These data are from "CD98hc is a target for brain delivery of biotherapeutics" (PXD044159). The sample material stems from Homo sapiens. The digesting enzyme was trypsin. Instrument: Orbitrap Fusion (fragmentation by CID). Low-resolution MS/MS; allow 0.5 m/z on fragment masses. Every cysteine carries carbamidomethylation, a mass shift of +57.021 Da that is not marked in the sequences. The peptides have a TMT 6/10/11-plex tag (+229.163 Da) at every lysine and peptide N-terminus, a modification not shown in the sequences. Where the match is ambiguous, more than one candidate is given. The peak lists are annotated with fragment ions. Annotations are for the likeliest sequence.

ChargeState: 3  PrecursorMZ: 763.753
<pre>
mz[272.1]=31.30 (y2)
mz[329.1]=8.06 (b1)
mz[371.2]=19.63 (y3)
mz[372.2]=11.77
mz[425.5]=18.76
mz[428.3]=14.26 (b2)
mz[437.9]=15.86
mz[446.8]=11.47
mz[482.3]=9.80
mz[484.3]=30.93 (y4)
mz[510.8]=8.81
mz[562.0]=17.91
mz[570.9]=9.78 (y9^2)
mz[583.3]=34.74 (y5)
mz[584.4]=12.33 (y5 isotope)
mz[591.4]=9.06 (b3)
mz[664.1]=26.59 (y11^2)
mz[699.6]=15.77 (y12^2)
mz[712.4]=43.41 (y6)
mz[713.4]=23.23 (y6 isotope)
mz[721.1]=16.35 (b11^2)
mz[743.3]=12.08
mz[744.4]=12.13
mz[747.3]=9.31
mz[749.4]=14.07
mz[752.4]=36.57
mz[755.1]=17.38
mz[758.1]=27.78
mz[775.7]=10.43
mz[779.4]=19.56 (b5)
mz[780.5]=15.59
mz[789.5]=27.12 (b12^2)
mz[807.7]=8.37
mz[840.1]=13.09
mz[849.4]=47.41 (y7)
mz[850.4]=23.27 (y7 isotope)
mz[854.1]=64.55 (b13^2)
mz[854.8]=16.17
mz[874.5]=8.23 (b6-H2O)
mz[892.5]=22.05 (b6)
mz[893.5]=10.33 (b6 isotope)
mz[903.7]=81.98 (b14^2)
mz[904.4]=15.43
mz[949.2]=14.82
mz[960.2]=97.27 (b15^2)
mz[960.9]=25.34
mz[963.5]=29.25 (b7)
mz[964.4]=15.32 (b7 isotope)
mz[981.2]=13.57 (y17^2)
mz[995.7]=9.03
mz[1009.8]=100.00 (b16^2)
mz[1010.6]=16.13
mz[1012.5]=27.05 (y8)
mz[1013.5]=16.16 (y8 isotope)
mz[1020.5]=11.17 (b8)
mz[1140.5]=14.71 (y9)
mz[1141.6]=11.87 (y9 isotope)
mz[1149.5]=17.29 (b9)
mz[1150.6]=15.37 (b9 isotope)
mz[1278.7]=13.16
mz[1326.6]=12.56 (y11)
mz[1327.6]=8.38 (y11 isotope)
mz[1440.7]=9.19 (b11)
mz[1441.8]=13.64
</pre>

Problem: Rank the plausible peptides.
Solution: VVYSTLAGEQYHEVLVPR, 0.99